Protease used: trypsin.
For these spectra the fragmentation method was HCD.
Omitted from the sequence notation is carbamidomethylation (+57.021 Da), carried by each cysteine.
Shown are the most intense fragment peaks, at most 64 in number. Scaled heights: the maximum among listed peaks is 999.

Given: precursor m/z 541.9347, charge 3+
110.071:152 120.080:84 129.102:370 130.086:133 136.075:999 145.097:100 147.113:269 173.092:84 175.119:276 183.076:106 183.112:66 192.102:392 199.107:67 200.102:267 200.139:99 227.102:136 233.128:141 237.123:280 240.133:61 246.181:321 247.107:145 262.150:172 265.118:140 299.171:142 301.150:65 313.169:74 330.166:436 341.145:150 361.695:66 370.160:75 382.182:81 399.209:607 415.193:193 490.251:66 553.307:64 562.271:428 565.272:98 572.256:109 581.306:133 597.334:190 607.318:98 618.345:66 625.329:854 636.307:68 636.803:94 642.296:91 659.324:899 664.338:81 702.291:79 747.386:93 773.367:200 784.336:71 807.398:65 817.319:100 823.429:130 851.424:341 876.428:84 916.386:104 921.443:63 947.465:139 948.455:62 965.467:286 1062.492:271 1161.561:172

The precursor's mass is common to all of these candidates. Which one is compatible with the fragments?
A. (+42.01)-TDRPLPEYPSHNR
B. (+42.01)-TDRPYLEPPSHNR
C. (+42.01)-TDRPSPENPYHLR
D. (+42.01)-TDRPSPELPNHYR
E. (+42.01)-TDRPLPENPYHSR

(+42.01)-TDRPLPENPYHSR (E). Looking at matched b and y ions, we get 7 for A, 2 for B, 2 for C, 2 for D and 13 for E.

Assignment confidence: 0.99
Peak identities: {"imm. H": 110.07, "imm. Y": 136.08, "y1": 175.12, "PE-CO internal": 199.11, "PE internal": 227.10, "y2": 262.15, "b5^2+": 313.17, "y5^2+": 330.17, "PEN internal": 341.15, "b6^2+": 361.70, "y3-NH3": 382.18, "y3": 399.21, "b3": 415.19, "y4": 562.27, "a5": 597.33, "b5-H2O": 607.32, "b5": 625.33, "y5-NH3": 642.30, "y5": 659.32, "y6": 773.37, "a7": 823.43, "b7": 851.42, "b8-H2O": 947.47, "b8": 965.47}